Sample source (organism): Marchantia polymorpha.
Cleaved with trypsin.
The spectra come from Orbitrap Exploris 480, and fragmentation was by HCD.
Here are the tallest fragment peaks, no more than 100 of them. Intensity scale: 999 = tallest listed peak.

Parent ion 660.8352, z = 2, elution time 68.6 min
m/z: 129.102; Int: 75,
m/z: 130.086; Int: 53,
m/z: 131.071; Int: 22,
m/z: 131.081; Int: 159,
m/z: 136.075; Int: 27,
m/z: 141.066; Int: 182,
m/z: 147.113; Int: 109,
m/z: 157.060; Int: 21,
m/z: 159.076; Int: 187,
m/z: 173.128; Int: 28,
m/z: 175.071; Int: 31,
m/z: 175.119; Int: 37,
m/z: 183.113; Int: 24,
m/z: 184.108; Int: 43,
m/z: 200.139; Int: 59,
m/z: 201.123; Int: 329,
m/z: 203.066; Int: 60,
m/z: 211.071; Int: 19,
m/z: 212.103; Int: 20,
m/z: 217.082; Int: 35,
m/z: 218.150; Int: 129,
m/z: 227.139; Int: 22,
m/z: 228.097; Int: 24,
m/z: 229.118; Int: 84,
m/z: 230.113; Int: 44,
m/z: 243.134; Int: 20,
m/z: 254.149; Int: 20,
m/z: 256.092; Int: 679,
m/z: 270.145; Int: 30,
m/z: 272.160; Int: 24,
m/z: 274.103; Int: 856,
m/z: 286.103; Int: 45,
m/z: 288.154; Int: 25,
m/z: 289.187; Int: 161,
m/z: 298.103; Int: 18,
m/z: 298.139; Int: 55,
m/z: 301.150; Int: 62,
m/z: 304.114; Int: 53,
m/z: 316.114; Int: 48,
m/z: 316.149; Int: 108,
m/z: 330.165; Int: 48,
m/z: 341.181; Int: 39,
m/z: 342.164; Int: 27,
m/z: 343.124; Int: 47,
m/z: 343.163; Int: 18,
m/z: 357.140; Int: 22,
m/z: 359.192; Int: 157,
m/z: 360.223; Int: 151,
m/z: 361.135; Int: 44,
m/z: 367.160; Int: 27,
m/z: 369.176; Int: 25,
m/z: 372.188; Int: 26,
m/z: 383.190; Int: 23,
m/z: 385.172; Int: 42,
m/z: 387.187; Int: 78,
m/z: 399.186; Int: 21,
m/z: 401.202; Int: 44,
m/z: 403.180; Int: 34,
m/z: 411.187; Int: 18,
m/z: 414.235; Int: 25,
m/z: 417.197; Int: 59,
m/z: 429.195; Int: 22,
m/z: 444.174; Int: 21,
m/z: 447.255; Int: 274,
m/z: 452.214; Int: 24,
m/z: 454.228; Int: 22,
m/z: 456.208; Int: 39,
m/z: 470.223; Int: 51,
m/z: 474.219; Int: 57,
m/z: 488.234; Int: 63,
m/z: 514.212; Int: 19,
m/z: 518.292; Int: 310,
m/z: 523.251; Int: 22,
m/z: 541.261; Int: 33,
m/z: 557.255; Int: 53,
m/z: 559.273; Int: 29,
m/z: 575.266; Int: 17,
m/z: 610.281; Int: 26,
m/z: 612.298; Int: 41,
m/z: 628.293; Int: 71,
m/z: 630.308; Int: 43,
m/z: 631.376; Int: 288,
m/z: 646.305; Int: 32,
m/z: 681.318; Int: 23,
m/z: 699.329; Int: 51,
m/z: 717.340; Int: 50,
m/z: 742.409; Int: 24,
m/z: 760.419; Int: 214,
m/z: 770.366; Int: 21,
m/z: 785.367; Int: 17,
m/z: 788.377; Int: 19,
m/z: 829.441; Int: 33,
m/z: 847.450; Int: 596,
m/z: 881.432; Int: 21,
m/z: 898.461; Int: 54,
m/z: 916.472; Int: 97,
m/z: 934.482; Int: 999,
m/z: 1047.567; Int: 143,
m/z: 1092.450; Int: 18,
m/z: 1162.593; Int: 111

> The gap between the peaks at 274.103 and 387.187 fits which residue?
With a residue mass of 113.084, leucine or isoleucine (L/I) matches the gap of 113.084.

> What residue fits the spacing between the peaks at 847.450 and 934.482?
The separation is 87.032, consistent with serine (S) at residue mass 87.032.

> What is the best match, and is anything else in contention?
#1 ASDLSSELASAAAK	0.99

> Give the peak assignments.
y10 at 934.482, b3 at 274.103, b3-H2O at 256.092, y9 at 847.450, y2-NH3 at 201.123, y6 at 518.292, y7 at 631.376, y5 at 447.255, y8 at 760.419, b2 at 159.076, b2-H2O at 141.066, y3 at 289.187, a2 at 131.081, a4 at 359.192, y4 at 360.223, y11 at 1047.567, y2 at 218.150, y12 at 1162.593, y1 at 147.113, int. SDL at 316.149, y10-H2O at 916.472, int. DL at 229.118, b4 at 387.187, y1-H2O at 129.102, int. ASAA at 301.150, int. SD at 203.066, y2-H2O at 200.139, int. LSSE at 417.197, b5 at 474.219, int. SDL-H2O at 298.139, int. SSE at 304.114, y1-NH3 at 130.086, int. SEL at 330.165, int. SSE-H2O at 286.103, int. ASA at 230.113, int. SELA at 401.202, b5-H2O at 456.208, int. SE at 217.082, int. SDLS at 403.180, y9-H2O at 829.441, int. SS at 175.071, int. LSS-H2O at 270.145, int. LSS at 288.154, b4-H2O at 369.176, y3-NH3 at 272.160, y8-H2O at 742.409, int. SS-H2O at 157.060, int. ASA-H2O at 212.103, int. EL at 243.134, b8-H2O at 785.367

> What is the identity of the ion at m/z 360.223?
That's y4 at m/z 360.223, in other words the last 4 residues (AAAK), charge 1+.

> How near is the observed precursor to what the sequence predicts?
Against the calculated m/z of 660.8357, the error is -0.8 ppm.

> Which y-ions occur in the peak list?
y1, y2, y3, y4, y5, y6, y7, y8, y9, y10, y11 and y12.

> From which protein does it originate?
Uncharacterized protein (AXG93_3256s1110, A0A176VM78), residues 586 to 599 (other genes whose proteins hold it: 1).